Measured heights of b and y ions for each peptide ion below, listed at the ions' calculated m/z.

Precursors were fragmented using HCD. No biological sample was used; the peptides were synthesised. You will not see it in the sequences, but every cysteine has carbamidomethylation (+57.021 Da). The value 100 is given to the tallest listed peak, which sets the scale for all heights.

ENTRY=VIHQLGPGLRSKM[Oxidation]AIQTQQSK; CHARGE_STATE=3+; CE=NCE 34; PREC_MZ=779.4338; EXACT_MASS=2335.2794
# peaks
147.113 | 22 y1
234.145 | 25 y2
350.219 | 100 b3
362.203 | 17 y3
478.277 | 44 b4
490.262 | 9 y4
591.310 | 13 y5
591.361 | 13 b5
648.383 | 9 b6
719.368 | 20 y6
832.452 | 10 y7
844.959 | 21 y15^2
873.470 | 69 y16^2
903.489 | 10 y8
930.012 | 62 y17^2
994.041 | 43 y18^2
1062.571 | 18 y19^2

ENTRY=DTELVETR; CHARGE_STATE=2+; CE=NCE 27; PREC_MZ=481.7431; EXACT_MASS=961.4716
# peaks
175.119 | 18 y1
217.082 | 27 b2
252.642 | 2 y4^2
276.167 | 27 y2
346.124 | 30 b3
405.209 | 48 y3
424.230 | 3 y7^2
459.209 | 11 b4
504.278 | 100 y4
617.362 | 84 y5
746.404 | 76 y6

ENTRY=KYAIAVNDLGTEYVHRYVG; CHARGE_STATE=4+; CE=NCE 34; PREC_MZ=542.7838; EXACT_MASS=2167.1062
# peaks
175.108 | 5 y2
292.166 | 11 b2
316.169 | 9 y5^2
338.171 | 3 y3
363.203 | 16 b3
365.703 | 5 y6^2
375.189 | 2 y9^3
380.721 | 2 b7^2
438.235 | 6 b8^2
447.235 | 14 y7^2
476.287 | 36 b4
494.272 | 31 y4
511.756 | 14 y8^2
523.287 | 2 b10^2
547.324 | 100 b5
562.280 | 20 y9^2
590.791 | 95 y10^2
631.331 | 55 y5
638.333 | 5 b12^2
646.392 | 31 b6
647.333 | 17 y11^2
704.846 | 16 y12^2
730.399 | 25 y6
760.435 | 5 b7
761.868 | 12 y13^2
875.462 | 25 b8
893.463 | 19 y7
1022.505 | 8 y8
1123.553 | 3 y9
1180.575 | 5 y10

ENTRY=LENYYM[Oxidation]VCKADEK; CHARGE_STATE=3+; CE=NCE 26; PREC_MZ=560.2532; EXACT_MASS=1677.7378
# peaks
147.113 | 9 y1
243.134 | 46 b2
276.155 | 28 y2
357.177 | 7 b3
391.182 | 3 y3
462.219 | 4 y4
498.728 | 5 y8^2
580.260 | 27 y9^2
590.314 | 4 y5
661.791 | 22 y10^2
702.302 | 3 b11^2
718.813 | 100 y11^2
750.345 | 10 y6
783.334 | 51 y12^2
849.413 | 10 y7
996.449 | 8 y8

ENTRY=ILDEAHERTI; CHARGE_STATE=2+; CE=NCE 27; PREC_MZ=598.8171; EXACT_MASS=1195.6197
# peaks
227.175 | 19 b2
328.180 | 5 y5^2
342.202 | 12 b3
363.698 | 4 y6^2
389.251 | 8 y3
428.220 | 14 y7^2
471.245 | 5 b4
482.746 | 6 b8^2
485.733 | 49 y8^2
518.293 | 21 y4
533.270 | 15 b9^2
542.282 | 84 b5
655.352 | 36 y5
679.341 | 5 b6
726.389 | 26 y6
808.384 | 7 b7
855.432 | 24 y7
964.485 | 4 b8
970.459 | 100 y8
1083.543 | 17 y9